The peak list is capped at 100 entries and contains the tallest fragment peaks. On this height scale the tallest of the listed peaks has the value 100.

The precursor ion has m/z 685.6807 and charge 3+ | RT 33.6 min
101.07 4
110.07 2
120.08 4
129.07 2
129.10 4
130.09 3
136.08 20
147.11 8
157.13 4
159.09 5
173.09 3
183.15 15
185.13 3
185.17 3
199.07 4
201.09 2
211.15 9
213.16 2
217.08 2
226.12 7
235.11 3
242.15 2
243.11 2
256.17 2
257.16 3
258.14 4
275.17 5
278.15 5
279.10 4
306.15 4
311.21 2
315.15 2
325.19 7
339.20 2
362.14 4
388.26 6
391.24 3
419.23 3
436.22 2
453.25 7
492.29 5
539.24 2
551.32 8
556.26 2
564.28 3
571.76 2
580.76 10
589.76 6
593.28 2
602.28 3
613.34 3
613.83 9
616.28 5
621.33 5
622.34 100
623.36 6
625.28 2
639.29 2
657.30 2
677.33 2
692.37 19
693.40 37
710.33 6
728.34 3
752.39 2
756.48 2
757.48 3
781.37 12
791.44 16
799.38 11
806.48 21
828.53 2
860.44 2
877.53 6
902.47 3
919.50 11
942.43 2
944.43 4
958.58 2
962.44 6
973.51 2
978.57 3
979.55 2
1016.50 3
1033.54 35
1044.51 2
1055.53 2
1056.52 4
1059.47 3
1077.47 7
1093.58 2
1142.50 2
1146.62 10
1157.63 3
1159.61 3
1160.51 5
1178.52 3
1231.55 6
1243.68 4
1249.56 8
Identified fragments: 147.11 [y1 +K] | 275.17 [y2 +Q] | 388.26 [y3 +L] | 551.32 [y4 +Y] | 693.40 [y6 +AA] | 806.48 [y7 +I] | 978.57 [y9 +TA] | 1093.58 [y10 +D] | 201.09 [b2 +EA] | 556.26 [b5 +FAH] | 657.30 [b6 +T] | 728.34 [b7 +A] | 799.38 [b8 +A] | 962.44 [b9 +Y] | 1077.47 [b10 +D] | 539.24 [b10++] | 1178.52 [b11 +T] | 589.76 [b11++] | 1249.56 [b12 +A] | 625.28 [b12++] | 129.10 [y1-H2O] | 130.09 [y1-NH3] | 257.16 [y2-H2O] | 258.14 [y2-NH3] | 639.29 [b6-H2O] | 710.33 [b7-H2O] | 781.37 [b8-H2O] | 944.43 [b9-H2O] | 1059.47 [b10-H2O] | 1160.51 [b11-H2O] | 580.76 [b11-H2O++] | 1231.55 [b12-H2O] | 616.28 [b12-H2O++] | 173.09 [a2] | 157.13 [int. AI-CO] | 185.13 [int. AI] | 199.07 [int. DT-H2O] | 217.08 [int. DT] | 235.11 [int. AY] | 242.15 [int. LQ] | 256.17 [int. AIA] | 279.10 [int. YD] | 306.15 [int. AAY] | 419.23 [int. IAAY] | 101.07 [immonium Q] | 110.07 [immonium H] | 120.08 [immonium F] | 136.08 [immonium Y]
Assignment: EAFAHTAAYDTAIAAYLQK (high, 99%)
PTMs: none; Calculated monoisotopic mass: 2054.0109 Da; Mass error: +4.6 ppm; Bond coverage: 14 of 18; Protein match: Bifunctional purine biosynthesis protein PurH (purH, A0A1M6IV41); Residues: 170-188; Residues whose order the peaks leave open: E1-A2, F3-H5
Probable co-eluting peptide: GAPLNQVAETLMK, 2+, precursor 686.37. Ions: 129.07 [b2] | 226.12 [b3] | 278.15 [y2] | 339.20 [b4] | 391.24 [y3] | 453.25 [b5] | 492.29 [y4] | 621.33 [y5] | 692.37 [y6] | 791.44 [y7] | 919.50 [y8] | 1033.54 [y9] | 1146.62 [y10] | 1243.68 [y11]

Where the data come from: Taxonomy: Desulfofundulus sp. TPOSR. Sample conditions: strain: TPOSR (DSM 110707); genome: GCF_011393055.1; material: cells; treatment: lactate (20 mM) as electron donor; time: mid-exponential phase. The proteins had been digested by trypsin. Recorded with HCD fragmentation (instrument: Orbitrap Exploris 480).